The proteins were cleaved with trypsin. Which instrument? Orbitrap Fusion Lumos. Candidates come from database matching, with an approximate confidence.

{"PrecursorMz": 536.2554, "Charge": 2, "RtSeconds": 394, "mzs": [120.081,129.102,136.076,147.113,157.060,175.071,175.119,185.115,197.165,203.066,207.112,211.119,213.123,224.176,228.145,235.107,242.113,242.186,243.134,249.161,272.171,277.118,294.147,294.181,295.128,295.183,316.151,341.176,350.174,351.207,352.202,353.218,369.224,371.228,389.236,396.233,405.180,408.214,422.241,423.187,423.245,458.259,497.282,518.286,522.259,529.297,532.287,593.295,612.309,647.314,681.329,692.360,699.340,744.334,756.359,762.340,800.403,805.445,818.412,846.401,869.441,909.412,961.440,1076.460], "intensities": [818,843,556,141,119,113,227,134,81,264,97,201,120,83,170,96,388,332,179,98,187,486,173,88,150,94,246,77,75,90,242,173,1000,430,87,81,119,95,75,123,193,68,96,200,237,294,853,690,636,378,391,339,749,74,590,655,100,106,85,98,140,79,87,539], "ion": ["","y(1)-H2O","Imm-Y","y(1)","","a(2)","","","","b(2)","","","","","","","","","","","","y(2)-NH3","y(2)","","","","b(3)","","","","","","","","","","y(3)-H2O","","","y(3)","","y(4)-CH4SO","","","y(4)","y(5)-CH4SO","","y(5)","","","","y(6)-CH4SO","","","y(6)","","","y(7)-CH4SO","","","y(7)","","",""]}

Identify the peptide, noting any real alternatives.
SDLYAVEM[Oxidation]K [99%]
Likely co-fragmented peptide: ARPATDSFDDYPPR [z=3] - y(1) 175.119, b(2) 228.145, y(2) 272.171, y(3) 369.224, b(4) 396.233, b(5) 497.282, y(4) 532.287, b(6) 612.309, y(5) 647.314, b(7) 699.340, y(6) 762.340, y(7) 909.412, b(9) 961.440, b(10) 1076.460